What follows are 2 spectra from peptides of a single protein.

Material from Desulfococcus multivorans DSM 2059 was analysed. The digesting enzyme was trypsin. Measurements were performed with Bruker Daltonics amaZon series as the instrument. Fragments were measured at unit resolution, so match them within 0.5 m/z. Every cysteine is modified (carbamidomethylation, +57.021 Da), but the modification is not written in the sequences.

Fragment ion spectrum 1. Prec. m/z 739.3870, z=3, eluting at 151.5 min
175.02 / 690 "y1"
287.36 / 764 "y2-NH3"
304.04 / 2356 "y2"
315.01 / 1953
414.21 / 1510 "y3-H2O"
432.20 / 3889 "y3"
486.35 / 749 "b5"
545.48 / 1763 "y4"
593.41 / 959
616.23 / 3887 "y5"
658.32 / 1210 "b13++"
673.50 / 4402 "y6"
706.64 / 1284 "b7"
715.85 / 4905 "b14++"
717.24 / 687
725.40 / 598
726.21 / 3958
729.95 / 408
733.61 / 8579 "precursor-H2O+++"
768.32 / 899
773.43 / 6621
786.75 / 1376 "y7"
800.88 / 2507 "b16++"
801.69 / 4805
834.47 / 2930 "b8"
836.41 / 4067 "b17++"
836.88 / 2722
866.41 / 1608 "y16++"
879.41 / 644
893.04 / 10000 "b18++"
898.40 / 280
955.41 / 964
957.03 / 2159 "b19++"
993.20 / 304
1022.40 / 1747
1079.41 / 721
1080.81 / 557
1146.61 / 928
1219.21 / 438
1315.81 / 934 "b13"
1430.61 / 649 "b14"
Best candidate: MPSAVGYQPTLAVDLGALQER
Probability correct: 99%

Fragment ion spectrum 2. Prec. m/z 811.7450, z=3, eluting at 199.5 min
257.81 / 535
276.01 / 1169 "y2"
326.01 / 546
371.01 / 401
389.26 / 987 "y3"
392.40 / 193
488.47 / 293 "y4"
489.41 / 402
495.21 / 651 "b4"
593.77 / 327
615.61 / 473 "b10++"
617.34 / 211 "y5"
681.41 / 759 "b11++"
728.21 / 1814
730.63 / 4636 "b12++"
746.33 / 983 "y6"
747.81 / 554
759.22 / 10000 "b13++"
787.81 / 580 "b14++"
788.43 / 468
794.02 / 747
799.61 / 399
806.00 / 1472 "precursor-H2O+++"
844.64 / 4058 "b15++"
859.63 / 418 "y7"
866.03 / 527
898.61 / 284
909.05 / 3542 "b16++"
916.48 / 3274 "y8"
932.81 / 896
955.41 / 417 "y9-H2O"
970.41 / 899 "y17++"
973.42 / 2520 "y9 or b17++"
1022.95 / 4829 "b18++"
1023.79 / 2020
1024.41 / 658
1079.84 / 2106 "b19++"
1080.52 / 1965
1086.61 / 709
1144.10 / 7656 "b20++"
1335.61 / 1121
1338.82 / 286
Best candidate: HDEIPEQAFYMVGGIEEVLEK
Probability correct: 99%

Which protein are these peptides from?
ATP synthase subunit beta (atpD, S7TQ28).

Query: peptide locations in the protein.
MPSAVGYQPTLAVDLGALQER (270-290), HDEIPEQAFYMVGGIEEVLEK (444-464).

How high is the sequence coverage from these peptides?
42/471 residues (9%).